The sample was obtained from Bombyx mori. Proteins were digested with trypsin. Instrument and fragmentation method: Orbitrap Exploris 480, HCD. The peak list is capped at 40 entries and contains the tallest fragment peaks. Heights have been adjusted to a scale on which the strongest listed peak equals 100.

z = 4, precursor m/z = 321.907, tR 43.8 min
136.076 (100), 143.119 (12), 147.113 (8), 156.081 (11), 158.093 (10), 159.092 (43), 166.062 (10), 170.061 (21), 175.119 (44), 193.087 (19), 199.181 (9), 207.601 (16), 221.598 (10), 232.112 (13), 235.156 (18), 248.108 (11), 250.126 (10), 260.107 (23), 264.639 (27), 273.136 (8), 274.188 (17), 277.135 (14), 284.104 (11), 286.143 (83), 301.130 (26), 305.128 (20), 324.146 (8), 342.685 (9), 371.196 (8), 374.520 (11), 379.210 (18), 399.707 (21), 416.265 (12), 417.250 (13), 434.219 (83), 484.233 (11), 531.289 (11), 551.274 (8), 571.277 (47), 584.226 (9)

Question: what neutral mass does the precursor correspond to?
The expression (m/z − 1.00728) × 4 evaluates to 1283.599 Da.

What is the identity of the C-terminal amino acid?
Arginine, written R.

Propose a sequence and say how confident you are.
YHWGGIHC[+57.0215]VR, secure, 99%

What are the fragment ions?
136.076 is imm(Y), 158.093 is y1-NH3, 159.092 is imm(W), 175.119 is y1, 232.112 is C[+57.0215]V-CO internal, 260.107 is C[+57.0215]V internal, 273.136 is a2, 274.188 is y2, 286.143 is y4^2, 301.130 is b2, 324.146 is HW internal, 342.685 is y5^2, 371.196 is y6^2, 374.520 is y9^3, 399.707 is y7^2, 434.219 is y3, 484.233 is y8-NH3^2, 571.277 is y4

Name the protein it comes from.
Protein mesh (H9JIQ1), residues 705 to 714 (other genes whose proteins hold it: 2).